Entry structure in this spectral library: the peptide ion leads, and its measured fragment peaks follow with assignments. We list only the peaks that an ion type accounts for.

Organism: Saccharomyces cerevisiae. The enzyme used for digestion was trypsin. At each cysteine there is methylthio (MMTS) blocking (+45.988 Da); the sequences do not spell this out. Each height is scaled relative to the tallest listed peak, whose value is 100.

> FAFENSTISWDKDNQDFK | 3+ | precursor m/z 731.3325
120.081 : 100 [imm. F]
129.103 : 9 [y1-H2O+]
130.087 : 3 [y1-NH3+]
147.114 : 6 [y1+]
159.092 : 14 [imm. W]
191.119 : 29 [a2+]
201.124 : 11 [IS internal]
202.084 : 7 [NS internal]
219.114 : 20 [b2+]
249.125 : 6 [FE-CO internal]
277.119 : 6 [FE internal]
294.183 : 10 [y2+]
641.788 : 4 [y10++]
766.336 : 5 [y6+]
792.377 : 5 [y13++]
849.395 : 6 [y14++]
849.901 : 7 [y14++ iso1]
894.432 : 5 [y7+]
905.409 : 3 [y15-NH3++]
905.904 : 4 [y15-NH3++ iso1]
913.921 : 5 [y15++]
987.454 : 8 [y16++]
1009.460 : 6 [y8+]
1195.542 : 5 [y9+]
1282.571 : 15 [y10+]
Match probability: 99%

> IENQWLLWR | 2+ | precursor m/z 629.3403
101.072 : 6 [imm. Q]
102.055 : 8 [imm. E]
159.093 : 9 [imm. W]
175.120 : 35 [y1+]
215.140 : 68 [a2+]
243.109 : 15 [NQ internal]
243.136 : 49 [b2+]
344.173 : 9 [y2-NH3+]
354.143 : 6 [ENQ-H2O internal]
357.181 : 10 [b3+]
361.200 : 36 [y2+]
372.155 : 6 [ENQ internal]
429.187 : 7 [NQW internal]
474.285 : 49 [y3+]
485.240 : 6 [b4+]
587.370 : 63 [y4+]
620.830 : 5 [precursor-NH3++]
671.319 : 6 [b5+]
756.423 : 4 [y5-NH3+]
767.381 : 4 [b6-NH3+]
773.450 : 92 [y5+]
884.481 : 11 [y6-NH3+]
901.508 : 31 [y6+]
998.520 : 17 [y7-NH3+]
1015.549 : 100 [y7+]
1126.591 : 8 [y8-H2O+]
1127.567 : 16 [y8-NH3+]
1144.594 : 42 [y8+]
Match probability: 99%

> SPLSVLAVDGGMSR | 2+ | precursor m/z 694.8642
157.098 : 22 [a2+]
175.120 : 6 [y1+]
183.150 : 13 [PL-CO internal]
185.093 : 25 [b2+]
187.108 : 12 [SV internal]
201.124 : 5 [LS internal]
211.145 : 9 [PL internal]
215.103 : 7 [VD internal]
280.167 : 17 [b3-H2O+]
298.178 : 25 [b3+]
367.196 : 28 [b4-H2O+]
385.210 : 20 [b4+]
456.286 : 6 [a5+]
466.268 : 29 [b5-H2O+]
484.276 : 7 [b5+]
507.237 : 38 [y5+]
579.350 : 4 [b6-H2O+]
597.366 : 5 [b6+]
622.261 : 20 [y6+]
650.395 : 5 [b7-H2O+]
721.332 : 38 [y7+]
792.368 : 71 [y8+]
905.453 : 100 [y9+]
1004.521 : 39 [y10+]
1091.557 : 60 [y11+]
1204.628 : 21 [y12+]
Match probability: 99%